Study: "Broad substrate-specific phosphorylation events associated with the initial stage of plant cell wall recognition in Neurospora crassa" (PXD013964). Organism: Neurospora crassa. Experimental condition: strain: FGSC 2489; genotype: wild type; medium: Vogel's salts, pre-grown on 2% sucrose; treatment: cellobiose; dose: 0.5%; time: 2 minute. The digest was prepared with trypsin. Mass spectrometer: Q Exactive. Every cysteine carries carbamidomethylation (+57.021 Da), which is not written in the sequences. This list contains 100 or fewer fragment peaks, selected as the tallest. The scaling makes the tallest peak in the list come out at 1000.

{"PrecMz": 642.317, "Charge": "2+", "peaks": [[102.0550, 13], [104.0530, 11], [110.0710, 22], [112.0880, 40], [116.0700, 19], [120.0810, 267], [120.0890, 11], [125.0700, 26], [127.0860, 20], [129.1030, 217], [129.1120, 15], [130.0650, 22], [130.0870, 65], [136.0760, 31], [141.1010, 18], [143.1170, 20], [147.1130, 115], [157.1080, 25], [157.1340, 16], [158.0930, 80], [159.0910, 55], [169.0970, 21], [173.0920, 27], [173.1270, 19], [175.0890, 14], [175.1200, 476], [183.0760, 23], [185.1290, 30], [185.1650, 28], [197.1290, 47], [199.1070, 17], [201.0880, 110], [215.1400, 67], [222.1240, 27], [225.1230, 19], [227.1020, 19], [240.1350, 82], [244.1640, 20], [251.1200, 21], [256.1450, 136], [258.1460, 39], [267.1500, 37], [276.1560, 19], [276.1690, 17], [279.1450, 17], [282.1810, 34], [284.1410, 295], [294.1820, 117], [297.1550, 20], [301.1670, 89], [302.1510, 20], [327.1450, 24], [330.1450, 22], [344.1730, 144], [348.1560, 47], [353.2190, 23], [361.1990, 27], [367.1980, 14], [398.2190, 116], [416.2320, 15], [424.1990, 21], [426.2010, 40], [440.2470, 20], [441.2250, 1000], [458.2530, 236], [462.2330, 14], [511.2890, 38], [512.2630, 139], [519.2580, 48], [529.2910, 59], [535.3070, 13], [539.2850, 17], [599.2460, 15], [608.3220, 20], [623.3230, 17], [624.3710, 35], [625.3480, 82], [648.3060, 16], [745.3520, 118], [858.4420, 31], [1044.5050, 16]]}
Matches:
- [Gln->pyro-Glu]-QKGELPEGWEK, 90%
Matched intensity: 18%
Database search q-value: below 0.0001
Protein: Transketolase (NCU01328, F5HDV2)
Precursor neutral mass: 1282.619 Da
Fragment matches: 147.1130 y1; 276.1560 y2; 462.2330 y3; 519.2580 y4; 648.3060 y5; 745.3520 y6; 858.4420 y7; 1044.5050 y9; 240.1350 b2; 297.1550 b3; 426.2010 b4; 539.2850 b5; 129.1030 y1-H2O; 130.0870 y1-NH3; 258.1460 y2-H2O; 222.1240 b2-H2O; 279.1450 b3-H2O; 511.2890 a5; 102.0550 imm. E; 159.0910 imm. W